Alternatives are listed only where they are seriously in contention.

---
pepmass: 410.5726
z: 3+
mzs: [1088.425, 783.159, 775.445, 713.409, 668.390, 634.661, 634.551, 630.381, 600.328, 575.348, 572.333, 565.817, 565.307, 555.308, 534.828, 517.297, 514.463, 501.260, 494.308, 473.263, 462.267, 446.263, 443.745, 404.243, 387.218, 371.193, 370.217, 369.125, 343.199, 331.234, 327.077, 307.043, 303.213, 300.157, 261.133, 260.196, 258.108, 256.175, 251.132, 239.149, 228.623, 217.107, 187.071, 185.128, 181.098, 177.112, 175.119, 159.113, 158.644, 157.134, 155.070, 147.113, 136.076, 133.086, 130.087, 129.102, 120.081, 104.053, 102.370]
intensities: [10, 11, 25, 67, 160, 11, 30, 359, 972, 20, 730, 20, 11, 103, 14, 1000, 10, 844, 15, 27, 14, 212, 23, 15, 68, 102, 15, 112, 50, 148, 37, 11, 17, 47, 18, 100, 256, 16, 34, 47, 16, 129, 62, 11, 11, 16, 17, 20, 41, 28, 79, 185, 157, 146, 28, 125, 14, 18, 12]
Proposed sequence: VRMNVLADALK 0.99
PTMs: none
Molecular formula: C53H96N16O15S
Calculated mass: 1228.6962 Da
Share of listed intensity explained: 80%
Backbone bonds with an ion: 10 of 10
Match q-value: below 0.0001
Stretches of unproven order: none
Explained peaks:
y5: 517.297
b5: 600.328
b4: 501.260
a5: 572.333
y6: 630.381
internal ADA: 258.108
y4: 446.263
y1: 147.113
y3: 331.234
y1-H2O: 129.102
internal LADA: 371.193
y2: 260.196
b3: 387.218
b6: 713.409
internal AD: 187.071
b2-NH3: 239.149
internal LAD: 300.157
b4(2+): 251.132
internal LA-CO: 157.134
y1-NH3: 130.087
a4: 473.263
y10(2+): 565.817
imm(M): 104.053
b2: 256.175
b2-NH3(2+): 120.081
internal LA: 185.128

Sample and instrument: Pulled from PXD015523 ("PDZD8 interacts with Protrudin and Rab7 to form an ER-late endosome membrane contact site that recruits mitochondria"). organism=Homo sapiens. DSP-crosslinked HCT116 lysates; antibody pull-down on protein G magnetic beads, on-column trypsin digestion, C18 StageTips; 50 cm PepMap column, 140 min gradient, Q Exactive Plus, data-dependent top-10 HCD; MaxQuant/Andromeda peak lists. Experimental condition: strain: HCT116; material: cells; treatment: DSP crosslinking; extract: immunoprecipitation, on-bead tryptic digest. Cleavage enzyme: trypsin. Acquisition instrument: Q Exactive Plus. The software merged each recognised isotope cluster into one peak at charge 1.